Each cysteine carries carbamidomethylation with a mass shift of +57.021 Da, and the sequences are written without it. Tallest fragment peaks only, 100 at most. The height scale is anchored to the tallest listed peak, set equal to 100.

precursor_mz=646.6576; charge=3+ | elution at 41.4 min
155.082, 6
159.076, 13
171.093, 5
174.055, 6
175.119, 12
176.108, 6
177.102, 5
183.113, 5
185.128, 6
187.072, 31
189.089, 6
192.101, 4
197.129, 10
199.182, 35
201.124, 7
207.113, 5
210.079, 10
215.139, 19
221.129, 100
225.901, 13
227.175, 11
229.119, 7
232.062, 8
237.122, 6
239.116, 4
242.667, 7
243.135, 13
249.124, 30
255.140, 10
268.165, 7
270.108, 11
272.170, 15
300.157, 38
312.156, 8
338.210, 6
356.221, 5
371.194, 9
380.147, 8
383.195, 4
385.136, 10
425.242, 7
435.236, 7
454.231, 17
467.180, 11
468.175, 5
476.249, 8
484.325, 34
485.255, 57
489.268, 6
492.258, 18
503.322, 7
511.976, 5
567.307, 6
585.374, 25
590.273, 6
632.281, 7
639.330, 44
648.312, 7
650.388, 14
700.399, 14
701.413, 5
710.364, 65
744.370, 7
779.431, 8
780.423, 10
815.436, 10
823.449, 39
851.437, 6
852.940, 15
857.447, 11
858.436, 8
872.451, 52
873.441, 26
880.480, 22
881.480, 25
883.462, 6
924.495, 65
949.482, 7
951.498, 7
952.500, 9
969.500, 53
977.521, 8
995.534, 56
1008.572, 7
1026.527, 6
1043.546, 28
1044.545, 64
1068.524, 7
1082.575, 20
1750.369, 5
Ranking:
1) ELLSTYDFPGDDTPVIR, very high
Calculated mass: 1936.9418 Da | Bond coverage: 9 of 16
Peaks accounted for:
485.255	y9^2+
969.500	y9
872.451	y8
484.325	y4
585.374	y5
215.139	a2
700.399	y6
243.135	b2
175.119	y1
270.108	internal PGD
467.180	internal STYD
815.436	y7
385.136	internal PGDD
380.147	internal TYD
476.249	y9-H2O^2+
951.498	y9-H2O
242.667	y4^2+
425.242	b4-H2O
338.210	b3-H2O
356.221	b3
Another precursor seems to contribute: TFYTEFGSVLK [z=2] - b2 249.124, y5 503.322, y6 650.388, y7 779.431, y8 880.480, y9 1043.546

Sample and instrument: Digestion was done with trypsin. Spectra from Q Exactive HF, fragmentation method HCD.